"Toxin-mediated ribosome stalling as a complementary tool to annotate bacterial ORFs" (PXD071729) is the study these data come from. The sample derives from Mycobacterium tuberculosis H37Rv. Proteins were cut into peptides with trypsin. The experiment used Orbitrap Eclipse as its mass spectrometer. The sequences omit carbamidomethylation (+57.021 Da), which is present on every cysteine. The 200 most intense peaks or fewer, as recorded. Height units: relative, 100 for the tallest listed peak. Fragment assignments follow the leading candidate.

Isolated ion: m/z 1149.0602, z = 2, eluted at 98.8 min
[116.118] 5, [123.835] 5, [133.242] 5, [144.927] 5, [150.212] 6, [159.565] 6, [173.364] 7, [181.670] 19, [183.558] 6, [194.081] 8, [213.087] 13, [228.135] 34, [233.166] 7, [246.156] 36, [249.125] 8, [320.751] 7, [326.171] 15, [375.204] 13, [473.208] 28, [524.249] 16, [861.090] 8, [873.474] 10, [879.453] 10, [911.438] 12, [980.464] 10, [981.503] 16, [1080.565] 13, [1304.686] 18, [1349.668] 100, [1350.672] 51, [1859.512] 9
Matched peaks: int PD = 213.087 | b2 = 228.135 | y2 = 246.156 | int FT = 249.125 | int PDL = 326.171 | b3 = 375.204 | int PDLM[Oxidation] = 473.208 | y4 = 524.249 | y17++ = 911.438 | y9 = 981.503 | y10 = 1080.565 | y13 = 1349.668 | y13 iso1 = 1350.672
Peptide call: VQFTPDLM[Oxidation]PGDVTGSLVYDAR
P(correct): 0.90
Modifications: oxidation on M8
Chemical formula: C101H157N25O34S
Calculated mass: 2296.1045 Da
Matched intensity: 70%
Protein match: Probable methanol dehydrogenase transcriptional regulatory protein MoxR2 (moxR2, I6YGX9)
Position in protein: 111-131
Precursor neutral mass: 2296.106 Da
Stretches of unproven order: V1-Q2, P5-M8, P9-D11, T13-V17, Y18-D19, A20-R21